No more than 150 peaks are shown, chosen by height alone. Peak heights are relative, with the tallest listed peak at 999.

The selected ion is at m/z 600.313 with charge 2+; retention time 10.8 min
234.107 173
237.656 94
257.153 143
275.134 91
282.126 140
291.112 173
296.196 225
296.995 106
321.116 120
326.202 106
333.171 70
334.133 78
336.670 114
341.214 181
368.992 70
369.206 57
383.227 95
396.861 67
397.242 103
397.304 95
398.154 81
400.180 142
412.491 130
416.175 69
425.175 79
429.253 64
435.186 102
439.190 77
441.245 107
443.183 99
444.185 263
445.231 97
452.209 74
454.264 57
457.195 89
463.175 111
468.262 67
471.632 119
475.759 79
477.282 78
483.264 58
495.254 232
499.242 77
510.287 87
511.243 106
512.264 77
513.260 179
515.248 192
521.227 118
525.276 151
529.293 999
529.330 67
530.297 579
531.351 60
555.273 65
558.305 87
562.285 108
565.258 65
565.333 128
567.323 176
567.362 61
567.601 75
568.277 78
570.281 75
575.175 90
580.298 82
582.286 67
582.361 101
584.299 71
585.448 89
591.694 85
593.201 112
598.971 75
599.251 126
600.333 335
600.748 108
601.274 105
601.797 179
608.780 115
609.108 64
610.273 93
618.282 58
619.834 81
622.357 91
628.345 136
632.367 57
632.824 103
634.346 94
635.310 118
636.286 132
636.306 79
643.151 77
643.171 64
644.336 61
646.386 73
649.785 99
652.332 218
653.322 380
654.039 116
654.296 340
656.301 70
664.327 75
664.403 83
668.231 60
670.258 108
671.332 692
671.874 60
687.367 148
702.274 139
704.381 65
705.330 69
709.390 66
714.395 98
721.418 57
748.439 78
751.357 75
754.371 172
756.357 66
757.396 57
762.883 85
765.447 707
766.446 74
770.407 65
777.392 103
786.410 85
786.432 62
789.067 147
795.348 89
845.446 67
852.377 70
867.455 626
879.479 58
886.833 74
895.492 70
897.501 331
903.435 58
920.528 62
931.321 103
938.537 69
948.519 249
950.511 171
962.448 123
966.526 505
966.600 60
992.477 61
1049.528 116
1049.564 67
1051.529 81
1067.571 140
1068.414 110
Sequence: SNTPISAPVVTN 0.99
Chemical formula: C51H86N14O19; Intensity explained: 34%; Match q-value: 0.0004; Order not shown by the fragments: S1-T3, S6-A7, P8-V9
Peak assignments: {"234.107": "y2", "333.171": "y3", "529.293": "y5", "687.367": "y7", "897.501": "y9", "400.180": "b4", "513.260": "b5", "671.332": "b7", "867.455": "b9", "966.526": "b10", "1067.571": "b11", "512.264": "y5-NH3", "879.479": "y9-H2O", "495.254": "b5-H2O", "582.286": "b6-H2O", "653.322": "b7-H2O", "654.296": "b7-NH3", "751.357": "b8-NH3", "948.519": "b10-H2O", "1049.564": "b11-H2O", "275.134": "a3", "296.196": "internal PVV", "397.242": "internal PVVT", "565.333": "internal PISAPV", "530.297": "y5 M+1"}

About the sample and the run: Digest: trypsin. Run on timsTOF Pro, fragmented with CID.